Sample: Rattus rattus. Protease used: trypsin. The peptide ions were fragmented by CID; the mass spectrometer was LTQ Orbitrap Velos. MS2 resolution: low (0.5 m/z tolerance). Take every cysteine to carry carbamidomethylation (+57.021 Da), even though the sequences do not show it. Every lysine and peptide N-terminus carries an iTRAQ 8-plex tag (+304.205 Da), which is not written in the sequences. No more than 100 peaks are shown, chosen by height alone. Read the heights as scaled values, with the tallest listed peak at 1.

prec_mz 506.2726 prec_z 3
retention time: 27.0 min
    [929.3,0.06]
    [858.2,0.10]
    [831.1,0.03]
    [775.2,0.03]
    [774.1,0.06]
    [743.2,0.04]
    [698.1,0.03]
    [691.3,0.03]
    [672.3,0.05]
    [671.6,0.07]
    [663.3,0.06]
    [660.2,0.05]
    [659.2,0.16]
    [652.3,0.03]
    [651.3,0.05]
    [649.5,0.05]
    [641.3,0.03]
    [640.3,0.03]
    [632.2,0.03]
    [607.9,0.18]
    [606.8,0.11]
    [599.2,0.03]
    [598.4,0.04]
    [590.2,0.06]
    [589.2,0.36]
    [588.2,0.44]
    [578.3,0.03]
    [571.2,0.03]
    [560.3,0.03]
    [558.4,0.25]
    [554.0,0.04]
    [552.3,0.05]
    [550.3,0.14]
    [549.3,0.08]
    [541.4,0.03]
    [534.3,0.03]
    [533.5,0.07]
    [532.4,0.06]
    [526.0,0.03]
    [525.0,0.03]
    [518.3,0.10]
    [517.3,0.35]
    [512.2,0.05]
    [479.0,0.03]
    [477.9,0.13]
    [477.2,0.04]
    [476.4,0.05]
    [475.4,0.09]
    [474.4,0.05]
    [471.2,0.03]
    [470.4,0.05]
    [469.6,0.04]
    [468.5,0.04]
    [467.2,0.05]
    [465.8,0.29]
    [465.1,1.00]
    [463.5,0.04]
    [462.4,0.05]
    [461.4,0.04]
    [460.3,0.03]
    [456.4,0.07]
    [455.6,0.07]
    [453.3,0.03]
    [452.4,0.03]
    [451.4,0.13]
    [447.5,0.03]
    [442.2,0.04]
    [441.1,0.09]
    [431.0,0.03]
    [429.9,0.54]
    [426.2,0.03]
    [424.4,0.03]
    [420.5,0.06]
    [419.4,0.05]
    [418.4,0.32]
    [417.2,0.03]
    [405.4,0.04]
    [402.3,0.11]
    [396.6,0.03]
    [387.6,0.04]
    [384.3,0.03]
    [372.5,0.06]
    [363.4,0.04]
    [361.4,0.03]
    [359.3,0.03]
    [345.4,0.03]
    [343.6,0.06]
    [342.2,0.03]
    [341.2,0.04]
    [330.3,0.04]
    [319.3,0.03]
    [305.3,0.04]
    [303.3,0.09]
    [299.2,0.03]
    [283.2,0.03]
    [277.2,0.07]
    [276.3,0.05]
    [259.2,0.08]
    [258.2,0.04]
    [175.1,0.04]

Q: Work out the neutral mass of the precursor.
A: Neutral mass = 3 × (m/z − 1.00728) = 1515.796 Da.

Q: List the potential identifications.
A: IGGGPGDAADVQR - almost certain

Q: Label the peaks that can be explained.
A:
mz,ion
175.1,y1
303.3,y2
402.3,y3
418.4,b1
419.4,b1 iso1
429.9,b7^2
465.1,y9^2 or b8^2
475.4,b2
517.3,y4
518.3,y4 iso1
532.4,b3
550.3,y12^2
558.4,b10^2
588.2,y5
607.9,b11^2
659.2,y6
660.2,y6 iso1

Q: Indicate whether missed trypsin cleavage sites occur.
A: It has none.

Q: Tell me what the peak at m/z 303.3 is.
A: For m/z 303.3, the assignment is y2: the last 2 residues (QR), charge 1+.